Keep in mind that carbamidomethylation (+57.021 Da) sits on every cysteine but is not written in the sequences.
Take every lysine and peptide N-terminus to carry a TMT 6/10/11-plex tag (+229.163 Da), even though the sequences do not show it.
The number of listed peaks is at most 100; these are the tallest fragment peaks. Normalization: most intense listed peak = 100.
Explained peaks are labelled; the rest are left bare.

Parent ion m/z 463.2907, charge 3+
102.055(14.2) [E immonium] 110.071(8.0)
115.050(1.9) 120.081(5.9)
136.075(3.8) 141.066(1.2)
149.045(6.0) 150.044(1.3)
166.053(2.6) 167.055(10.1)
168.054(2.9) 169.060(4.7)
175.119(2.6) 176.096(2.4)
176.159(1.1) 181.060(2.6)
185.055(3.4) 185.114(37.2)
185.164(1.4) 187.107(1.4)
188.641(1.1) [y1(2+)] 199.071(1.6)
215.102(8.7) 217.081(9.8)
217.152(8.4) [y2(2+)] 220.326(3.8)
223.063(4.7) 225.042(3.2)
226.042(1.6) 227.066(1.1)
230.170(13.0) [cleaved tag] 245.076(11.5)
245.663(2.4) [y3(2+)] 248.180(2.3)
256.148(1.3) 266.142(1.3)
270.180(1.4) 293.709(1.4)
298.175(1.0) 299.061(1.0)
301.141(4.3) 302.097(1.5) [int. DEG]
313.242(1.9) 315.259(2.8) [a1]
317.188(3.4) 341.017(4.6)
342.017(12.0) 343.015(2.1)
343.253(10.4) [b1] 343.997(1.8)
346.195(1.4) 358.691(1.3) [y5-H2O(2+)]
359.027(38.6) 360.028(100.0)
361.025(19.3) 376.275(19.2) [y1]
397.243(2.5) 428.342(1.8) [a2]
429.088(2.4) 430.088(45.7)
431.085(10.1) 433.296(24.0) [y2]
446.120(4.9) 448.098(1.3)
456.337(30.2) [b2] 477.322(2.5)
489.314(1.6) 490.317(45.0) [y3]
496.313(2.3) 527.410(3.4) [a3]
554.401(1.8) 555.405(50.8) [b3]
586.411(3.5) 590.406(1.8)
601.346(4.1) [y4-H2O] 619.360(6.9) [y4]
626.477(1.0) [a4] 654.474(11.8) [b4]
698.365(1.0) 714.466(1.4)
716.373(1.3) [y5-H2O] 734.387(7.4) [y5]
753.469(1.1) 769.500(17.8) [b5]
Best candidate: LLVVDEGGK (confidence 99%)
Modified residues: only the fixed ones
Chemical formula: C57[13C]8H112N12[15N]2O18
Calculated monoisotopic mass: 1386.8488 Da
Error: +1.1 ppm
Bonds covered: 8 of 8
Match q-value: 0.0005
Protein: Inosine-5'-monophosphate dehydrogenase (guaB, A0A6P1ZEJ9)
Residues: 181-189
Species: Oceanidesulfovibrio marinus

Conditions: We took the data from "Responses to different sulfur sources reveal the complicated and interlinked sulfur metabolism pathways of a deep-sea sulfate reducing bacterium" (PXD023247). Sample species: Oceanidesulfovibrio marinus. Protease used: trypsin. Precursors were fragmented using HCD; instrument: Q Exactive Plus.